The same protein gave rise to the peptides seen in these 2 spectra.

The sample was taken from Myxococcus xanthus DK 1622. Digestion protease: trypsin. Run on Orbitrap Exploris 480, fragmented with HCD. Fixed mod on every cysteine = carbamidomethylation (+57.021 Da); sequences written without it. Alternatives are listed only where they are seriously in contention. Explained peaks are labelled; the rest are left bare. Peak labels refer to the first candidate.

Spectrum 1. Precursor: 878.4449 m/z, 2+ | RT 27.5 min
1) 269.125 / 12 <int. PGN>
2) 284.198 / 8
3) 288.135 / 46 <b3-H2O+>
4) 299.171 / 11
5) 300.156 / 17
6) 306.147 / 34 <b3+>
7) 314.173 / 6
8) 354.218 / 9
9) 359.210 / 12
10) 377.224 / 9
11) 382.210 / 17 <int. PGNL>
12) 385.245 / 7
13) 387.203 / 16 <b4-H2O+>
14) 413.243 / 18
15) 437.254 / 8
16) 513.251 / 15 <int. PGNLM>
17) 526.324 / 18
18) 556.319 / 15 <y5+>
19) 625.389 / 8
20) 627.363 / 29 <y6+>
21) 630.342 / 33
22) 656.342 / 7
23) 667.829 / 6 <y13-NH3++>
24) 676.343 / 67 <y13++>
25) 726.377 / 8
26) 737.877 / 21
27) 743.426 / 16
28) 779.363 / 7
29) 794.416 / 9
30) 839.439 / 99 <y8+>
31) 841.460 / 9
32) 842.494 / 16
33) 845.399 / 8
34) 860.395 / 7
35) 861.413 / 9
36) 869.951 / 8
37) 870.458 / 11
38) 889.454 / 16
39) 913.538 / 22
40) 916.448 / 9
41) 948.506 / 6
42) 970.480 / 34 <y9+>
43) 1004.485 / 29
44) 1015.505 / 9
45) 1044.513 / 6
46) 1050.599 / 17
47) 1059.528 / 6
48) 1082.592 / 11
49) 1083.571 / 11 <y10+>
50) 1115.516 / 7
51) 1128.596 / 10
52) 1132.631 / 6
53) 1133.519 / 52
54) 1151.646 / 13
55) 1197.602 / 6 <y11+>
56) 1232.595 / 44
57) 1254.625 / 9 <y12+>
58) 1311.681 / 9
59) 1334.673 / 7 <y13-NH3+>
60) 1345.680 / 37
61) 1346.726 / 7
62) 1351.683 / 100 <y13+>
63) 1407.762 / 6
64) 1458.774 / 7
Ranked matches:
1. FASVPGNLMPDAPGVQR, probability 0.99

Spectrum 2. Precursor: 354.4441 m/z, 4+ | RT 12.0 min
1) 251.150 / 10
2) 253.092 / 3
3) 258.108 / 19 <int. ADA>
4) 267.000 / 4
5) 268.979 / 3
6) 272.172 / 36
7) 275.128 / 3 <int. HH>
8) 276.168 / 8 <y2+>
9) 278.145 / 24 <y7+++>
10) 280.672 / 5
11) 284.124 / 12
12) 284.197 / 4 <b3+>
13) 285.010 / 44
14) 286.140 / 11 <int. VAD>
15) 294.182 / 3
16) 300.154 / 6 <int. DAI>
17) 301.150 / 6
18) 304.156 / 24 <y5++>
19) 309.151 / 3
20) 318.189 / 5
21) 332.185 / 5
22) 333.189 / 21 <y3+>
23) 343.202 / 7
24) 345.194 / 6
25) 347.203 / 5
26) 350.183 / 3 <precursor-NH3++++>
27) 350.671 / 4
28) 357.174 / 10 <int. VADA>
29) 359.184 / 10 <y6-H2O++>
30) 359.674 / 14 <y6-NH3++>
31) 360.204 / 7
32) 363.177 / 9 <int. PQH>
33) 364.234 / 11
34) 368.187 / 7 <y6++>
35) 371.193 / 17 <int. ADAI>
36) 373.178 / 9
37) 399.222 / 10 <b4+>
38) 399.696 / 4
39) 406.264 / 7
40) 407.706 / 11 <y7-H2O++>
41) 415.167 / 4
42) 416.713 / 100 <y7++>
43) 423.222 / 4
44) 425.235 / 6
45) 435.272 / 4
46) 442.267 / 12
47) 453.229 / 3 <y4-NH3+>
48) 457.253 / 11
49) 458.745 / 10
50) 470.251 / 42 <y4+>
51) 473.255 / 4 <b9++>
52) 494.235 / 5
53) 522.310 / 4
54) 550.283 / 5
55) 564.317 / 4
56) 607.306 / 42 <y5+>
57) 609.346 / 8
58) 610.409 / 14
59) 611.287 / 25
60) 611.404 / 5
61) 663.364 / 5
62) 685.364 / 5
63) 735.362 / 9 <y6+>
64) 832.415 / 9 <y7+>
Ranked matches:
1. LVADAIPQHHGTR, probability 0.99

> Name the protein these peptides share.
HDIG domain protein (MXAN_4737, Q1D374).

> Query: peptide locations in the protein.
FASVPGNLMPDAPGVQR (278-294), LVADAIPQHHGTR (679-691).

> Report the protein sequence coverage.
30 of its 837 residues (4%).